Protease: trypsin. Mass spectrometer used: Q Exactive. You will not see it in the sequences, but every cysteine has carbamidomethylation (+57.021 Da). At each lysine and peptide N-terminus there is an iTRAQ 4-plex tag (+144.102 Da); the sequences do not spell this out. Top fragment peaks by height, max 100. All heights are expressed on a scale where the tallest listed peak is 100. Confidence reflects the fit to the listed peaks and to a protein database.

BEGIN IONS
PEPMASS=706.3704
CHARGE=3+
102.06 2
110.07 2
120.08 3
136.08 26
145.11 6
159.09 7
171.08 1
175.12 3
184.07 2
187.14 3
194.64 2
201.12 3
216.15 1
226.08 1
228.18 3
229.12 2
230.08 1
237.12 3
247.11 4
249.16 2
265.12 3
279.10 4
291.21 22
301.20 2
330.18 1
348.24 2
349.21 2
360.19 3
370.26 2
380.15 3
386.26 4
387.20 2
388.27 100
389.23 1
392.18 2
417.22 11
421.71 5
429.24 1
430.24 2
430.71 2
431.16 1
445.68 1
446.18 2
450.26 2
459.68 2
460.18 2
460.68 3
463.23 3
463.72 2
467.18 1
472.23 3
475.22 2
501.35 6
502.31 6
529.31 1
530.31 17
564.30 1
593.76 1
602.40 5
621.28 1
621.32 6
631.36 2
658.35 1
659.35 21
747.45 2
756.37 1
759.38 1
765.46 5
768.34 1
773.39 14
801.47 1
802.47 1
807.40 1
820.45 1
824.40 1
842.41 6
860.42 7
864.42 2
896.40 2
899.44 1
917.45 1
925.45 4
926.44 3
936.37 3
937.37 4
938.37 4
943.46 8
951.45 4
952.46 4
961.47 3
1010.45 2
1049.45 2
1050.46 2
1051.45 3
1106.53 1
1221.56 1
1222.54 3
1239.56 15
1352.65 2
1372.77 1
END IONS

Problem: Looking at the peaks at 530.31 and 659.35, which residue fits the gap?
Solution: The spacing comes out at 129.04. That corresponds to glutamate (E), residue mass 129.04.

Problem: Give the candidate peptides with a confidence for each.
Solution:
  ASNLENSTYDLYTIPK	0.99

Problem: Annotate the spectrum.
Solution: 291.21 y1, 388.27 y2, 194.64 y2^2, 501.35 y3, 602.40 y4, 765.46 y5, 216.15 b1, 417.22 b3, 530.31 b4, 659.35 b5, 773.39 b6, 860.42 b7, 961.47 b8, 1239.56 b10, 1352.65 b11, 370.26 y2-H2O, 747.45 y5-H2O, 756.37 b6-NH3, 842.41 b7-H2O, 943.46 b8-H2O, 1106.53 b9-H2O, 1221.56 b10-H2O, 1222.54 b10-NH3, 389.23 a3, 502.31 a4, 631.36 a5, 201.12 int DL-CO, 229.12 int DL, 237.12 int TY-CO, 247.11 int TY-H2O, 265.12 int TY, 279.10 int YD, 380.15 int TYD, 392.18 int YDL, 467.18 int STYD, 102.06 E immonium, 136.08 Y immonium, 145.11 tag ion

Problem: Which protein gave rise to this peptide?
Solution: Coatomer subunit alpha (Copa, Q8CIE6), residues 383 to 398.

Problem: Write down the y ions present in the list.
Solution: y1, y2, y3, y4 and y5.

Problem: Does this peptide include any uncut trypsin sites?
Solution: No missed cleavages.

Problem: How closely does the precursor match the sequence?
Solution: Since the calculated m/z is 706.3717, the error works out to -1.8 ppm.